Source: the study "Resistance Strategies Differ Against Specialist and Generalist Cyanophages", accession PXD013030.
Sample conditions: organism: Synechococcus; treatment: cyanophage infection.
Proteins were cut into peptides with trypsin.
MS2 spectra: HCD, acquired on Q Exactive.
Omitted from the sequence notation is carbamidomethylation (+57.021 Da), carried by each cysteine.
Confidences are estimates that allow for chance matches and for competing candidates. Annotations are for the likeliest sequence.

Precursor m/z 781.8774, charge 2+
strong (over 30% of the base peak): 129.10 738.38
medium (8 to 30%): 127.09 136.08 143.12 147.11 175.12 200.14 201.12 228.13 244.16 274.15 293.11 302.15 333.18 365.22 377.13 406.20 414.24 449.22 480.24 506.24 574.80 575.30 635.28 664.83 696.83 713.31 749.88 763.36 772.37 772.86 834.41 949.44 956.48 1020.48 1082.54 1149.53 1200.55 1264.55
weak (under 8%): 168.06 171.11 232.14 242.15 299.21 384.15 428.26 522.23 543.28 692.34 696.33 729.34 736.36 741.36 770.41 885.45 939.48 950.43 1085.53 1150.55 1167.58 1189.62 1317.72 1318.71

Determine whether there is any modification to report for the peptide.
Affirmative: deamidation on N4 and oxidation on M14.

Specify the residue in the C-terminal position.
R = arginine.

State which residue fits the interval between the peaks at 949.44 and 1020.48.
The separation is 71.04, consistent with alanine (A) at residue mass 71.04.

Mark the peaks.
143.12,a2+
171.11,b2+
175.12,y1+
242.15,internal-AAV
299.21,b3+
414.24,b4+
522.23,y4+
543.28,b5+
664.83,y13-CH4SO++
692.34,y6+
696.83,y13++
729.34,b7+
749.88,p-CH4SO++
763.36,y7+
770.41,y8-CH4SO+
772.86,p-H2O++
834.41,y8+
949.44,y9+
956.48,y10-CH4SO+
1020.48,y10+
1085.53,y11-CH4SO+
1149.53,y11+
1200.55,y12-CH4SO+
1264.55,y12+

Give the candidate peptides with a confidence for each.
1. GLKN[Deamidated]EADAAAVEAM[Oxidation]R: very high, 99%

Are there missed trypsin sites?
Missed sites: 1, after K3.

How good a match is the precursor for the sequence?
-0.2 ppm, based on a calculated m/z of 781.8776.

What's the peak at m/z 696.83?
m/z 696.83 is labelled y13++, which refers to the last 13 residues (KNEADAAAVEAMR), charge 2+.